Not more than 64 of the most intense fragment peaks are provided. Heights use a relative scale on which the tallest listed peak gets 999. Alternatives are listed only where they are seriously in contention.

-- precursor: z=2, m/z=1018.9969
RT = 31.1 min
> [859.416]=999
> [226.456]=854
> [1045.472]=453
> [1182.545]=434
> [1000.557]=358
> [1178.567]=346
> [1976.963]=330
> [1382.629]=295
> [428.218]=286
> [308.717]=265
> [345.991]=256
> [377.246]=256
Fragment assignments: 859.416 is y7; 1045.472 is y9 +AD; 1182.545 is y10 +H; 1382.629 is y12 +TV; 428.218 is b4; 1178.567 is b12
Best match: ALQDAGVTVHADPTEDELR (confidence 0.90)
PTMs: none | Elemental formula: C85H137N25O33 | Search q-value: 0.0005

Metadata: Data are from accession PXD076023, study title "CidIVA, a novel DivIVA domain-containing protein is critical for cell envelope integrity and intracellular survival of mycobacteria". Sample details: organism: Mycobacterium smegmatis; material: cell lysate immunoprecipitate; treatment: anti-FLAG pull-down; time: 12 h growth. Proteins were proteolysed with trypsin. Instrument and fragmentation method: orbitrap, HCD.